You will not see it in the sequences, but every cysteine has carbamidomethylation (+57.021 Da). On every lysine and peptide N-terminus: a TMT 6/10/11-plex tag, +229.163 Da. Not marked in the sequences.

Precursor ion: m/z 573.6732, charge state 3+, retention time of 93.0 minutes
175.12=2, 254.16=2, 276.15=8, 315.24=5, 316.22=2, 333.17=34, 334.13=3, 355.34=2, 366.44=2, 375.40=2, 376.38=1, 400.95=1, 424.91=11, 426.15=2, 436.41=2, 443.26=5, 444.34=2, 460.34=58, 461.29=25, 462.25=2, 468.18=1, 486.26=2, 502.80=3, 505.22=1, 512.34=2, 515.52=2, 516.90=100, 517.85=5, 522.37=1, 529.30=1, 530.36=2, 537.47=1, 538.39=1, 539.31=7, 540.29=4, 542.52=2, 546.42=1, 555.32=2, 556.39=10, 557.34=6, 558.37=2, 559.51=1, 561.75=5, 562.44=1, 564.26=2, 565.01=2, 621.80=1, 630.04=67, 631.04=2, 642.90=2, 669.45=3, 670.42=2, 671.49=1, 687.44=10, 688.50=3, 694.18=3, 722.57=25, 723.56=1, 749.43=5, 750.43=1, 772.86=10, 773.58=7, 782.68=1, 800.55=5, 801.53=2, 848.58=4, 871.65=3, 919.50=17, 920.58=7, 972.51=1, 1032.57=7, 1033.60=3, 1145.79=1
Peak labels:
* 276.15 = y2
* 333.17 = y3
* 461.29 = y4
* 687.44 = y6
* 800.55 = y7
* 871.65 = y8
* 542.52 = y10++
* 749.43 = b5
* 848.58 = b6
* 424.91 = b6++
* 919.50 = b7
* 460.34 = b7++
* 1032.57 = b8
* 516.90 = b8++
* 630.04 = b10++
* 722.57 = b12++
* 772.86 = b13++
* 315.24 = y3-H2O
* 443.26 = y4-H2O
* 556.39 = y5-H2O
* 669.45 = y6-H2O
* 444.34 = y4-H2O M+1
* 462.25 = y4 M+1
* 688.50 = y6 M+1
* 750.43 = b5 M+1
* 801.53 = y7 M+1
* 920.58 = b7 M+1
* 1033.60 = b8 M+1
Proposed peptide: M(ox)GTTLVAILLQGTR
Conf.: 99%
PTMs: oxidation on M1 | Chemical formula: C72[13C]4H136N19[15N]O22S | Mass error: +0.8 ppm | Bond coverage: 9 of 13 | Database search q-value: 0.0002 | Neutral mass: 1717.998 Da | Order not shown by the fragments: M1-T4

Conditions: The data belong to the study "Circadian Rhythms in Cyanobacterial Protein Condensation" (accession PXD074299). Taxonomy: Synechococcus elongatus PCC 7942 = FACHB-805. The sample: strain: PCC 7942; time: dusk; extract: insoluble pellet fraction. The peptides come from proteins digested with trypsin. MS/MS on Orbitrap Fusion Lumos, fragmentation by CID. The fragment scans are low resolution (about ±0.5 m/z).